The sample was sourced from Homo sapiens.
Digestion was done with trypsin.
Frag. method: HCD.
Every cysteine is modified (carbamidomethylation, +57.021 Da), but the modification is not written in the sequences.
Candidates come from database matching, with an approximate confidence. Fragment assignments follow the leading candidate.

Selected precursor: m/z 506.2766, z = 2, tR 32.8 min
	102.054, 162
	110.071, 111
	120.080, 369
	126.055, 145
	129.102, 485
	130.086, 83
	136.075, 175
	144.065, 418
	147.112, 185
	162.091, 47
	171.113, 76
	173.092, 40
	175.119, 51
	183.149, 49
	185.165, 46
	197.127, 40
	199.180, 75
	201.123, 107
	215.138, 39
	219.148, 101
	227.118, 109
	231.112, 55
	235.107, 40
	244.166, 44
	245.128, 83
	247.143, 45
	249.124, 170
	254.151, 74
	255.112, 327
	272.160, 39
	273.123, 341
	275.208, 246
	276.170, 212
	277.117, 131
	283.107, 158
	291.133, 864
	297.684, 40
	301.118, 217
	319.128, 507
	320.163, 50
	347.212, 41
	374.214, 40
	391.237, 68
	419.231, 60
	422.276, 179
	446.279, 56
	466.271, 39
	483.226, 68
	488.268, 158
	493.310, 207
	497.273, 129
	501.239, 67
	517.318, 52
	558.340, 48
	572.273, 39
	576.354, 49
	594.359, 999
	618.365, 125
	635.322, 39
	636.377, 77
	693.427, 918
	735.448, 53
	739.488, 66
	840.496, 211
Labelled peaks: 102.054 imm(E) | 120.080 imm(F) | 129.102 y1-H2O | 130.086 y1-NH3 | 144.065 a1 | 147.112 y1 | 173.092 int(TA) | 201.123 int(VT) | 219.148 int(FV-CO) | 247.143 int(FV) | 254.151 int(VTA-H2O) | 272.160 int(VTA) | 275.208 y2 | 276.170 int(FK) | 291.133 a2 | 297.684 y5²⁺ | 301.118 b2-H2O | 319.128 b2 | 320.163 int(TAF) | 419.231 int(FVTA) | 422.276 y3 | 493.310 y4 | 497.273 prec-H2O²⁺ | 572.273 b5-H2O | 576.354 y5-H2O | 594.359 y5 | 693.427 y6 | 840.496 y7
Peptide call: [+42.0106]-EFVTAFKK
How sure: confident
Mods: acetylation on the N-terminus | Molecular formula: C49H74N10O13 | Precursor mass error: -5.0 ppm | Share of listed intensity explained: 68% | Bond coverage: 7 of 7 | Order taken from the database: none